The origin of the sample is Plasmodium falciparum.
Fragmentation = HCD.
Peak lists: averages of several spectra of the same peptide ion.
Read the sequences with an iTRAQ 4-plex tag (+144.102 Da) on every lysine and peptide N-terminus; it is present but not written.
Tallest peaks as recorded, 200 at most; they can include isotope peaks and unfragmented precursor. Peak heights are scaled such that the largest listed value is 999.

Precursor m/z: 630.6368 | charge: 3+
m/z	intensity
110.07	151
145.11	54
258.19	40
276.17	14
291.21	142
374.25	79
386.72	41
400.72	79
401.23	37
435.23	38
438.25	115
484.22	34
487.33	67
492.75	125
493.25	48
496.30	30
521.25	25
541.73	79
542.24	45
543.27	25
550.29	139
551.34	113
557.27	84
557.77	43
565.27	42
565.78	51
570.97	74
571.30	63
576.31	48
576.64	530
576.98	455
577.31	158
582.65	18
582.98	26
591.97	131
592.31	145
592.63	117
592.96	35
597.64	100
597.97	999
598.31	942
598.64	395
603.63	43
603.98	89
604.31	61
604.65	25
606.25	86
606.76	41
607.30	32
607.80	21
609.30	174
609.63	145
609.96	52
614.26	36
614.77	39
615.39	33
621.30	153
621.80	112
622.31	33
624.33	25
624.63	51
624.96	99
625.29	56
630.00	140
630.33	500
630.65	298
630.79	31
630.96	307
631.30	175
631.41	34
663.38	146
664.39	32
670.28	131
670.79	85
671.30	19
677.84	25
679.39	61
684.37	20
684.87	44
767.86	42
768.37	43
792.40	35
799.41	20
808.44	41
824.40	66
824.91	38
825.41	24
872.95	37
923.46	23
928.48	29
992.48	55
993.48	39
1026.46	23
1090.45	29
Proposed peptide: IYELHS(ph)DEQLM(ox)K
Confidence: 99%
Next best: none found
Modified residues: phosphorylation on S6 and oxidation on M11 | Theoretical neutral mass: 1888.8886 Da | Matched intensity: 59% | Residues whose order the peaks leave open: Y2-E3
Ions assigned:
immonium H 110.07
tag ion 145.11
b1 258.19
y3++ 276.17
y1 291.21
y2-CH4SO 374.25
b5++ 400.72
b5++ M+1 401.23
b6-H3PO4++ 435.23
y2 438.25
b6++ 484.22
y3-CH4SO 487.33
b7-H3PO4++ 492.75
b7-H3PO4++ M+1 493.25
b7++ 541.73
b7++ M+1 542.24
b3 550.29
y3 551.34
b8-H3PO4++ 557.27
b8-H3PO4++ M+1 557.77
y8-H3PO4++ 565.27
y8-H3PO4++ M+1 565.78
p-H3PO4+++ 597.97
p-H3PO4+++ M+1 598.31
p-H3PO4+++ M+2 598.64
b8++ 606.25
b8++ M+1 606.76
p-CH4SO+++ 609.30
p-CH4SO+++ M+1 609.63
p-CH4SO+++ M+2 609.96
y8++ 614.26
y8++ M+1 614.77
y4-CH4SO 615.39
b9-H3PO4++ 621.30
b9-H3PO4++ M+1 621.80
b9-H3PO4++ M+2 622.31
p-H2O+++ 624.63
p-NH3+++ 624.96
p-NH3+++ M+1 625.29
b4 663.38
b4 M+1 664.39
b9++ 670.28
b9++ M+1 670.79
b9++ M+2 671.30
b10-H3PO4++ 677.84
y4 679.39
y11-H3PO4++ 767.86
y11-H3PO4++ M+1 768.37
y5 808.44
y6 923.46
y7-H3PO4 992.48
y7-H3PO4 M+1 993.48
y7-CH4SO 1026.46
y7 1090.45